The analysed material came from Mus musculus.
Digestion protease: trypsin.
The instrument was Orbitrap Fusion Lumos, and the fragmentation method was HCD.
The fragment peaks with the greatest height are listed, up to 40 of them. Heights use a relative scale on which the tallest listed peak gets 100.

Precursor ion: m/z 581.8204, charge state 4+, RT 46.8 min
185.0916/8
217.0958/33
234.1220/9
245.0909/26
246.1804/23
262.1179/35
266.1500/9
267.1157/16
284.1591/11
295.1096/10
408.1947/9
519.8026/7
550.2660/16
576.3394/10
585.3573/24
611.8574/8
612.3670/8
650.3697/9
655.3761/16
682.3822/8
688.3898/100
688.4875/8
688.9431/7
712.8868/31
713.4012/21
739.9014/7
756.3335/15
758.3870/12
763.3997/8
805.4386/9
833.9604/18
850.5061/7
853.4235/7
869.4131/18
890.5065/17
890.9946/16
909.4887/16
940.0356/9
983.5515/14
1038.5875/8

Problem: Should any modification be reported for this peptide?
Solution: Yes, modified as follows: a diglycine remnant of ubiquitin on K7.

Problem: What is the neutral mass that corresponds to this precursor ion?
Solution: 2323.252 Da, found by subtracting 1.00728 from the m/z and multiplying the difference by 4.

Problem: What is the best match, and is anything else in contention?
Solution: FNPSVLK[GG]DSALSTHKPIEVK (confidence 99%)

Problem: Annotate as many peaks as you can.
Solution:
y2 246.1804
y5 585.3573
y7 850.5061
y9 1038.5875
y9(2+) 519.8026
y10(2+) 576.3394
y11(2+) 611.8574
y12(2+) 655.3761
y13(2+) 712.8868
y14(2+) 833.9604
y15(2+) 890.5065
y16(2+) 940.0356
y17(2+) 983.5515
y18(3+) 688.3898
b2 262.1179
b2-17 245.0909
a2 234.1220
internal PS 185.0916
internal PSV-18 266.1500
internal PSV 284.1591

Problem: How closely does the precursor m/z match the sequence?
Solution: By calculation the m/z is 581.8207, which means an error of -0.5 ppm.

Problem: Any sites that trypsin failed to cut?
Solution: Zero.

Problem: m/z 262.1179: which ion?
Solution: That's b2 at m/z 262.1179, in other words the first 2 residues (FN), charge 1+.